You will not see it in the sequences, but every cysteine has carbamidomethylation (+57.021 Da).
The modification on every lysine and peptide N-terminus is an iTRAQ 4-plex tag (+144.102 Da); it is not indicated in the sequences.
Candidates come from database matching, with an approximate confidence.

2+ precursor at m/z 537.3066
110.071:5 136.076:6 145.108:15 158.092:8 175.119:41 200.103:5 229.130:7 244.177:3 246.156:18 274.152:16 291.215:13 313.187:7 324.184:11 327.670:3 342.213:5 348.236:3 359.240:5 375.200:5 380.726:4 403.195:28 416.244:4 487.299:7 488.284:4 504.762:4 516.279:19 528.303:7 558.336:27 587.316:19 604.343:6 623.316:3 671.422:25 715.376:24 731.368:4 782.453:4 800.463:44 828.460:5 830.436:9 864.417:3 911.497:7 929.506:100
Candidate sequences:
- EEIAQLAR - 0.99
PTMs: only the fixed ones; Precursor error: -1.1 ppm; Backbone bonds with an ion: 7 of 7; Organism: Mus musculus; Precursor neutral mass: 1072.599 Da; Residues the ladder does not order: none
Peaks accounted for: 175.12 y1, 246.16 y2, 359.24 y3, 487.30 y4, 558.34 y5, 671.42 y6, 800.46 y7, 274.15 b1, 403.20 b2, 516.28 b3, 587.32 b4, 715.38 b5, 828.46 b6, 158.09 y1-17, 229.13 y2-17, 342.21 y3-17, 782.45 y7-18, 375.20 a2, 488.28 a3, 528.30 precursor-18^2+, 200.10 int(AQ), 313.19 int(IAQ), 145.11 intact tag

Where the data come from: Source organism: Mus musculus. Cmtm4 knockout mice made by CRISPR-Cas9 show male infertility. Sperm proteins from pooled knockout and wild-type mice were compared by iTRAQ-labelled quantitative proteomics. Proteolytic enzyme: trypsin. Instrument for these spectra: Q Exactive.